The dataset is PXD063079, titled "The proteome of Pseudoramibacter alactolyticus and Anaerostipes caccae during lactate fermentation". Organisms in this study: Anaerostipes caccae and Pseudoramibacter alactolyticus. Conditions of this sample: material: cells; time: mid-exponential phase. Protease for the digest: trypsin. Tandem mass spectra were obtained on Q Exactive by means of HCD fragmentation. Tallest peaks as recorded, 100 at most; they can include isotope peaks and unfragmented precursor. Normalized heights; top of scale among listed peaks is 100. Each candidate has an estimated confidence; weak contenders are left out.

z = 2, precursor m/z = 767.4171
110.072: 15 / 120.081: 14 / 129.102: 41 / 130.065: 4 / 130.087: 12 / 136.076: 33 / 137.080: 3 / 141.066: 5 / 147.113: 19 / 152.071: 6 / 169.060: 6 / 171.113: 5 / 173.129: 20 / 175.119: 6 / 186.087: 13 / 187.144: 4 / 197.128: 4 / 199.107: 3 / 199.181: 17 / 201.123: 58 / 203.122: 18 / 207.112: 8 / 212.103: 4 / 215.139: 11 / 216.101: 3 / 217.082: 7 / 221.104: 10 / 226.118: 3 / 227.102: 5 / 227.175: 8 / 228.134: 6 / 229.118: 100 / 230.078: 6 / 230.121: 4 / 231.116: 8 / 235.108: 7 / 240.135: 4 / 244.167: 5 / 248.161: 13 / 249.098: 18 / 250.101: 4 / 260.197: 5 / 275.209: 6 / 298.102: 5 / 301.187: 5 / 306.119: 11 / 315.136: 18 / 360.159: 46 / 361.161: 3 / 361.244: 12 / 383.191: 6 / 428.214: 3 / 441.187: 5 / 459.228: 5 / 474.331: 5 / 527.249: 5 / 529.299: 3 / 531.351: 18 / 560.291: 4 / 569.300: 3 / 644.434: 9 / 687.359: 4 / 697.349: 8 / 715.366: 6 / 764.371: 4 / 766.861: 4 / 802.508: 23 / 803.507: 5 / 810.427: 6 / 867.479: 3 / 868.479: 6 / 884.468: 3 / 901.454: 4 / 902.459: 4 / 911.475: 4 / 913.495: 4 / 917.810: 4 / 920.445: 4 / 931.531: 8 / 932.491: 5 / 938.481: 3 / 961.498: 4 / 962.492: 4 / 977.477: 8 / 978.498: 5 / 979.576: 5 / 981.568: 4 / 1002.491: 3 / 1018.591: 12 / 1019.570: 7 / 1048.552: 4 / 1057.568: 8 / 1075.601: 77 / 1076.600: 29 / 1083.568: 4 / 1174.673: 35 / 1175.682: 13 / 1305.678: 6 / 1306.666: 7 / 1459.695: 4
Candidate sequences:
1. DLMVGSEGTLGIITK (confidence 0.99)
Theoretical neutral mass: 1532.8120 Da | Mass error: +5.0 ppm | Intensity explained: 57% | Bonds covered: 10 of 14 | Protein match: Glycolate oxidase, subunit GlcD (ANACAC_01353, B0MCR1) | Organism: Anaerostipes caccae | Precursor neutral mass: 1532.820 Da
Marked peaks: b2 (229.118), y11 (1075.601), a2 (201.123), b3 (360.159), y1-H2O (129.102), y12 (1174.673), y11 iso1 (1076.600), y8 (802.508), y1 (147.113), int MV-CO (203.122), y5 (531.351), int II-CO (199.181), y2 (248.161), y12 iso1 (1175.682), y3 (361.244), y1-NH3 (130.087), int TL (215.139), y6 (644.434), int II (227.175), int MV (231.116), int SE (217.082), int LG (171.113), y8 iso1 (803.507), y4 (474.331), b4 (459.228), int TL-H2O (197.128), b2 iso1 (230.121), int TL-CO (187.144), b3 iso1 (361.161), y11-H2O++ (529.299)